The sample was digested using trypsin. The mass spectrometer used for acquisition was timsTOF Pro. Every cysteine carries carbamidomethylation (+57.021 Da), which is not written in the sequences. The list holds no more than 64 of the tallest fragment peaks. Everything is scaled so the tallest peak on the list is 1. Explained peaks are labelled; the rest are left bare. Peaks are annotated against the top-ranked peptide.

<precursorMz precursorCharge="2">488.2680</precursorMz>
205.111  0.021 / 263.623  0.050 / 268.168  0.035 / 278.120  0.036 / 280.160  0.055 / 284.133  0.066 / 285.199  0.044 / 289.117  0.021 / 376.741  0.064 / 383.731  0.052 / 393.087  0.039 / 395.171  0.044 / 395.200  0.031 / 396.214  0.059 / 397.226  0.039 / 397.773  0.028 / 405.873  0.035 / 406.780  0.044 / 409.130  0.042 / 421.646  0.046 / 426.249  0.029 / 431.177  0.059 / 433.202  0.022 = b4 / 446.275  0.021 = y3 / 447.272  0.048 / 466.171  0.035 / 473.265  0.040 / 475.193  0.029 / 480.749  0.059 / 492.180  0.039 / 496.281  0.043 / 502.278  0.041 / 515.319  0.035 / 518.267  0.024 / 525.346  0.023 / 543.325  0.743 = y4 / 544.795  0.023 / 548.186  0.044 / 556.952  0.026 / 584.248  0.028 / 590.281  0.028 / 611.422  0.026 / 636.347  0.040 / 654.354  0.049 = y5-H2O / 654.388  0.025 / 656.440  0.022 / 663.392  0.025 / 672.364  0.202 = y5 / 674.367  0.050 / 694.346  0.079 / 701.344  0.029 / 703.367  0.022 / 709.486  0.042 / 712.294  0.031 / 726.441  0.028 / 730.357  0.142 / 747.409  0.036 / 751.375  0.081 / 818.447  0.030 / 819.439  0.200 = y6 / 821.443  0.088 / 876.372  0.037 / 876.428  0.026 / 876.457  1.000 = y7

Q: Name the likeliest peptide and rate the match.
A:
  VGFEPWLK | 99%

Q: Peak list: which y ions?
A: y3, y4, y5, y6 and y7.